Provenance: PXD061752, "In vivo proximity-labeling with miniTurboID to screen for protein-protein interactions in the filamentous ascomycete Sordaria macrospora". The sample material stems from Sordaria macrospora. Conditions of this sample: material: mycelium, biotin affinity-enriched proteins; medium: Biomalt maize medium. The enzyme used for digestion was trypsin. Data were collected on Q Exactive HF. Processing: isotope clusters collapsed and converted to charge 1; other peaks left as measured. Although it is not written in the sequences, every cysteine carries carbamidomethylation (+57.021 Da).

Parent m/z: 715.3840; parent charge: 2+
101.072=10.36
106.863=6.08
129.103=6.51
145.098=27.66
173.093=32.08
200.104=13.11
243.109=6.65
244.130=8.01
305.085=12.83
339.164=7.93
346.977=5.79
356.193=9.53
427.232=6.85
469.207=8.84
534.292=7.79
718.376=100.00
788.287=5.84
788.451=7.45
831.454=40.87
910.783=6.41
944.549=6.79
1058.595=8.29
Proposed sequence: TAAQNIIPSSTGAAK [99%]
Mods: none | Formula: C60H104N18O22 | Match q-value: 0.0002 | Protein: Glyceraldehyde-3-phosphate dehydrogenase (GPD, Q8WZN0) | Location: 200-214 | Protein's organism: Sordaria macrospora | Observed mass: 1428.753 Da | Order not fixed by the main ion series: T1-A2, P8-S9, S10-K15
Marked peaks:
m/z 101.072: imm Q
m/z 129.103: y1-H2O
m/z 145.098: a2
m/z 173.093: b2
m/z 200.104: AQ internal
m/z 243.109: QN internal
m/z 244.130: b3
m/z 356.193: QNI internal
m/z 427.232: AQNI internal
m/z 469.207: b5-NH3
m/z 534.292: y6
m/z 718.376: y8
m/z 831.454: y9
m/z 944.549: y10
m/z 1058.595: y11